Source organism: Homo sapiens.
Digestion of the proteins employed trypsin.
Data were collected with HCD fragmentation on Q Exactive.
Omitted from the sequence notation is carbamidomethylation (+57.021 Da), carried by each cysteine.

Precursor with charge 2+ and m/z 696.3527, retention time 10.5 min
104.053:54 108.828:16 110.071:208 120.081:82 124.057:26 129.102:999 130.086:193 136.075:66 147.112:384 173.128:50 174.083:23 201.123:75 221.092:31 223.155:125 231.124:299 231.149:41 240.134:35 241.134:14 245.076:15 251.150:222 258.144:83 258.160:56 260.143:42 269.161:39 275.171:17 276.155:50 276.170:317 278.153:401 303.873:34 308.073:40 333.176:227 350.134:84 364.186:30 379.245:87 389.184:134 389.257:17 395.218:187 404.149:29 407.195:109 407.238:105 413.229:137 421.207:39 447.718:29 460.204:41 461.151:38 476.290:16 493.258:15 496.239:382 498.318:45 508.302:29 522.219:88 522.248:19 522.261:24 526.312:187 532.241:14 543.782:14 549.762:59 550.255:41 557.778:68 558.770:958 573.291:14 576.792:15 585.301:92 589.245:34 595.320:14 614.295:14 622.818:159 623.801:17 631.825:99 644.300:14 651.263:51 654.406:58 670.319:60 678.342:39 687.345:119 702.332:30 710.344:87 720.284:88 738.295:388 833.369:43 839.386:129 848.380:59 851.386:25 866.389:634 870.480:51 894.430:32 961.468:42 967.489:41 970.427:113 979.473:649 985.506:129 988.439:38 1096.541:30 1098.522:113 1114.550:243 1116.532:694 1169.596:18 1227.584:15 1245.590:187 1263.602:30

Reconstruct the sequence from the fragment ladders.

The precursor is at m/z 696.3527, its charge is 2+, and its neutral mass is 1390.691 Da.

Starting from water plus a proton (19.018), the y series reads from the C-terminus:
y1 147.112: +128.094 = K
y2 278.153: +131.041 = M
y3 407.195: +129.042 = E
y4 522.219: +115.024 = D
y5 651.263: +129.044 = E
y6 738.295: +87.032 = S
y7 866.389: +128.094 = K
y8 979.473: +113.084 = L/I
y9 1116.532: +137.059 = H
How far from the last y ion to MH+? 275.17 = a gap (could be F + K, in either order)

From a start of one proton (1.007), the b ions read from the N-terminal end:
b2 276.170: +275.163 = a gap (could be F + K, in either order)
b3 413.229: +137.059 = H
b4 526.312: +113.083 = L/I
b5 654.406: +128.094 = K
b7 870.480: +216.074 = a gap (could be D + T, or E + S, in either order)
b8 985.506: +115.026 = D
b9 1114.550: +129.044 = E
b10 1245.590: +131.040 = M
What remains between the final b ion and the whole peptide (MH+, less water)? 128.10 = K

Sequence with mass gaps: [gap 275.163]HLKSEDEMK. L is written for L/I.

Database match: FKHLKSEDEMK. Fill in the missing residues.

FK accounts for the 275.163 gap (calc. 275.163).
Total: 1390.691 Da calculated, 1390.691 Da from the precursor.

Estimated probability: 0.99
Explained peaks: 147.112 -> y1 +K | 278.153 -> y2 +M | 407.195 -> y3 +E | 522.219 -> y4 +D | 651.263 -> y5 +E | 738.295 -> y6 +S | 866.389 -> y7 +K | 979.473 -> y8 +L | 1116.532 -> y9 +H | 558.770 -> y9^2 | 622.818 -> y10^2 +K | 276.170 -> b2 +FK | 413.229 -> b3 +H | 526.312 -> b4 +L | 654.406 -> b5 +K | 870.480 -> b7 +SE | 985.506 -> b8 +D | 493.258 -> b8^2 | 1114.550 -> b9 +E | 557.778 -> b9^2 | 1245.590 -> b10 +M | 129.102 -> y1-18 | 130.086 -> y1-17 | 260.143 -> y2-18 | 389.184 -> y3-18 | 720.284 -> y6-18 | 848.380 -> y7-18 | 961.468 -> y8-18 | 1098.522 -> y9-18 | 549.762 -> y9-18^2 | 550.255 -> y9-17^2 | 258.160 -> b2-18 | 395.218 -> b3-18 | 508.302 -> b4-18 | 967.489 -> b8-18 | 1096.541 -> b9-18 | 1227.584 -> b10-18 | 614.295 -> b10-18^2 | 498.318 -> a4 | 687.345 -> precursor-18^2 | 223.155 -> HL-28 internal | 245.076 -> ED internal | 251.150 -> HL internal | 379.245 -> KHL internal | 460.204 -> KSED internal | 461.151 -> SEDE internal | 104.053 -> immonium M | 110.071 -> immonium H | 120.081 -> immonium F